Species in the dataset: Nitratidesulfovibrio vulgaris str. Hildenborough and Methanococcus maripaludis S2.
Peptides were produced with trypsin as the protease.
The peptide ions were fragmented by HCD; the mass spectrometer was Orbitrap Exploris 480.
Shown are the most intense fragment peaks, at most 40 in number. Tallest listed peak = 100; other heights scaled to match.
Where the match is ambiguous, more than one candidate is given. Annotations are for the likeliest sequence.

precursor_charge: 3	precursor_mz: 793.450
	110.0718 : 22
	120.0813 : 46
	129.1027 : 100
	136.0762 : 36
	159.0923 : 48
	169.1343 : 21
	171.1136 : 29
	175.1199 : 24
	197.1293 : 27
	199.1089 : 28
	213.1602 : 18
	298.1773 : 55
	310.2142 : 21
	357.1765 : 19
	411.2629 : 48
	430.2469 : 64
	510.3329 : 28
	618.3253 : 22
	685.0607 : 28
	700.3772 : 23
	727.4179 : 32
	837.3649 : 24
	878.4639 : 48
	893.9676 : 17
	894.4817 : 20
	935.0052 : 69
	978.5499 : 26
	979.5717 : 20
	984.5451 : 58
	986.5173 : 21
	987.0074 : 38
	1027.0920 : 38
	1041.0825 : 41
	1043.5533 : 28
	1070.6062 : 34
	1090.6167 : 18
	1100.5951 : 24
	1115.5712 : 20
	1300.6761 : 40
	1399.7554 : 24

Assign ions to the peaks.
y1-H2O = 129.1027, imm. W = 159.0923, internal-PV-CO = 169.1343, a2 = 171.1136, internal-PV = 197.1293, b2 = 199.1089, internal-VL = 213.1602, b3 = 298.1773, internal-PVL = 310.2142, internal-LGDA = 357.1765, b4 = 411.2629, y3 = 430.2469, b5 = 510.3329, y12^2+ = 700.3772, y6 = 727.4179, y16^2+ = 878.4639, y17^2+ = 935.0052, y19^2+ = 1041.0825, y20^2+ = 1090.6167, y11 = 1300.6761, y12 = 1399.7554

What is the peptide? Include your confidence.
{"TPVLVLGDAIVGQMKEPVTPWK": "very strong"}

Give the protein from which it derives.
Pyruvate flavodoxin/ferredoxin oxidoreductase, thiamine diP-binding domain protein (DVU_3349, Q725S5, Nitratidesulfovibrio vulgaris), residues 167 to 188.

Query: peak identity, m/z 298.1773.
The annotation at m/z 298.1773 is b3, which stands for the first 3 residues (TPV), charge 1+.

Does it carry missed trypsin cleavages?
1, namely after K15.